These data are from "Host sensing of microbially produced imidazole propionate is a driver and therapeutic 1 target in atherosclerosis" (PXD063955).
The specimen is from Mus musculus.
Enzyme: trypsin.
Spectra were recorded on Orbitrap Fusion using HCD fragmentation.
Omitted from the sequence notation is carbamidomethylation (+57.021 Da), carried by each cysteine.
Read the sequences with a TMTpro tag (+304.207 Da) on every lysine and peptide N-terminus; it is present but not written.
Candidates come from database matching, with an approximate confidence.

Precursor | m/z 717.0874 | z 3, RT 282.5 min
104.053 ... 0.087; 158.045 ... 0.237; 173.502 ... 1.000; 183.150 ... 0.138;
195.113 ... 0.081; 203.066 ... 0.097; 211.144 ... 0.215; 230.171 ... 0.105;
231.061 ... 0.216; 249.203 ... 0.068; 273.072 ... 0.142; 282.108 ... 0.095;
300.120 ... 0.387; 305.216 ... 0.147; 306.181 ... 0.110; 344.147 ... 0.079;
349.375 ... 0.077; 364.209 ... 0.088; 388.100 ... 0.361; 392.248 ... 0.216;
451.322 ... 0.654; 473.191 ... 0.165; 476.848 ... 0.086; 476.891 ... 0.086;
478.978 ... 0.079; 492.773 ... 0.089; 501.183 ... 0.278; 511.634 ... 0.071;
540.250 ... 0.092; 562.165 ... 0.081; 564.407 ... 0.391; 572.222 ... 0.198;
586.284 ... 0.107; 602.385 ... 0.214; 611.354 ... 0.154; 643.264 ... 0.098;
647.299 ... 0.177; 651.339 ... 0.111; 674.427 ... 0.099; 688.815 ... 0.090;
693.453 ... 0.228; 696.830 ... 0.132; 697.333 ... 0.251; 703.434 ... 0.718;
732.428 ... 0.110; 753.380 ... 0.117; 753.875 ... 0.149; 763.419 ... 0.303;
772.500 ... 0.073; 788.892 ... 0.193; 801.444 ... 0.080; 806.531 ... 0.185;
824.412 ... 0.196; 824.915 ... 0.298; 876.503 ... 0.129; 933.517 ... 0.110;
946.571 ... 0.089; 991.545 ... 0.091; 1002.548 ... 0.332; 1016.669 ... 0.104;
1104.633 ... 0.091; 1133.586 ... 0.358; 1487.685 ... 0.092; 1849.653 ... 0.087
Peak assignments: 703.434 (b4), 451.322 (y1), 564.407 (y2), 300.120 (internal PSD), 1133.586 (b8), 1002.548 (b7), 693.453 (y3), 392.248 (b1), 602.385 (b3), 806.531 (y4), 305.216 (tag ion), 1016.669 (y6), 282.108 (internal PSD-H2O), 104.053 (M immonium)
Best match: SPLTPSDMPLLELK (99%)
Mods: only the fixed ones; Precursor mass error: +2.0 ppm; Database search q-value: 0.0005; From protein: Activating signal cointegrator 1 complex subunit 2 (Ascc2, Q91WR3); Measured neutral mass: 2148.240 Da; Order not shown by the fragments: P2-L3, P5-D7, P9-L10